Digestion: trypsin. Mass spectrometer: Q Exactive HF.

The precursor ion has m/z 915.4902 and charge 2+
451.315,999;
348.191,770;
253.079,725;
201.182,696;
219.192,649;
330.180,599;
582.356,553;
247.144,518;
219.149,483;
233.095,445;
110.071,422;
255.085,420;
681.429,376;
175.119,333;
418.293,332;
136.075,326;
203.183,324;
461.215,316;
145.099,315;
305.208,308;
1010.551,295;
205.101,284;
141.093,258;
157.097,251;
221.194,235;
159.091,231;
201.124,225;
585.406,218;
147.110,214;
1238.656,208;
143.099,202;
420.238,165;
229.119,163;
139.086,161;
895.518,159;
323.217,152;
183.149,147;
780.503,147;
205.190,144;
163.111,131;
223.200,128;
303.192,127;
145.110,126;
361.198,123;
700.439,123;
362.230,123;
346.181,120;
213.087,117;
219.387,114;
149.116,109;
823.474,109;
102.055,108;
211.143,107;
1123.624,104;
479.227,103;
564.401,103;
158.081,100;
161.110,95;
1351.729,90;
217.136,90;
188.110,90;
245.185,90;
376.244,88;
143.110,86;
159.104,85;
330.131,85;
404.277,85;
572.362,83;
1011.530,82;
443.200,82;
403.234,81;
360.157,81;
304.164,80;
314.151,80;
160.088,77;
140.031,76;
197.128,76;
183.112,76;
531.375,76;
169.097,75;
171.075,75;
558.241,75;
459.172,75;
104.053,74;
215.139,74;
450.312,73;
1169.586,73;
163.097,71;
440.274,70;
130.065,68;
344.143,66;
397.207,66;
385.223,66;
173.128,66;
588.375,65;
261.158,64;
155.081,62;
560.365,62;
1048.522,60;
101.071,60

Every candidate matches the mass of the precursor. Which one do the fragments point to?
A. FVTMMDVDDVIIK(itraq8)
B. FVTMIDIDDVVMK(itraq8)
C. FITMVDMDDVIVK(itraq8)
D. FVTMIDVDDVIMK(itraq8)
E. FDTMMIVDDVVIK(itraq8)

Answer: B (FVTMIDIDDVVMK(itraq8)).

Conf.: very strong, 99%
Fragment annotation: 451.315 (y1); 348.191 (b3); 330.180 (b3-H2O); 582.356 (y2); 247.144 (b2); 219.149 (a2); 681.429 (y3); 461.215 (b4-H2O); 1010.551 (y6); 1238.656 (y8); 895.518 (y5); 780.503 (y4); 346.181 (internal TMI); 1123.624 (y7); 479.227 (b4); 1351.729 (y9); 330.131 (internal DDV); 360.157 (internal MID); 459.172 (internal DIDD); 104.053 (imm M); 344.143 (internal DID)